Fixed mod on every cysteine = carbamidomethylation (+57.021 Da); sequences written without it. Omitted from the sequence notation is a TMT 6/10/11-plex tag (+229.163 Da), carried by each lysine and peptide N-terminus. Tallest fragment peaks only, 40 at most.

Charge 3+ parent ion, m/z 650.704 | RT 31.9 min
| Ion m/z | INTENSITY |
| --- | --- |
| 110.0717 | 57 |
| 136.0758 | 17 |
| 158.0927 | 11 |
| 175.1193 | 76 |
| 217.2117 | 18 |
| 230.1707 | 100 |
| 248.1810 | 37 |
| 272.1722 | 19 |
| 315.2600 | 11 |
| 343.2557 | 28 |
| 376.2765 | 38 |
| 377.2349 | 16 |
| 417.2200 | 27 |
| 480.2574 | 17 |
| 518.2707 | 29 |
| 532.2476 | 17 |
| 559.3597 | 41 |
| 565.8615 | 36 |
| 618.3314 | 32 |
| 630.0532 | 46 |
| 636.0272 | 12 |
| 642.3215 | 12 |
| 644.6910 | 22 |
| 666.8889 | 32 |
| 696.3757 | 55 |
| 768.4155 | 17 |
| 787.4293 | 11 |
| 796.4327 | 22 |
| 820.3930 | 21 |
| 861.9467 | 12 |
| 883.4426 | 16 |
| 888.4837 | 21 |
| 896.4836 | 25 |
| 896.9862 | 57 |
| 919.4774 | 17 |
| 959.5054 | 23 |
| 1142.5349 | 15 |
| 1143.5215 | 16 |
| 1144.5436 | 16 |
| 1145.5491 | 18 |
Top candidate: ATTDSDKVDLSIAR
Confidence in the match: favoured, 80%
Observed mass: 1949.090 Da
Peak assignments: {"230.1707": "whole tag", "175.1193": "y1", "696.3757": "b9++", "559.3597": "y5", "565.8615": "y8++", "666.8889": "y10++", "618.3314": "b4", "796.4327": "b11++", "820.3930": "b6", "158.0927": "y1-NH3", "787.4293": "b11-H2O++"}

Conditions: The sample material stems from Rattus norvegicus. Experimental condition: material: adenohypophysis; multiplexed conditions: negative control and GnRH (gonadorelin) treated. Proteolysis was carried out with trypsin. Instrument and fragmentation method: Q Exactive HF, HCD.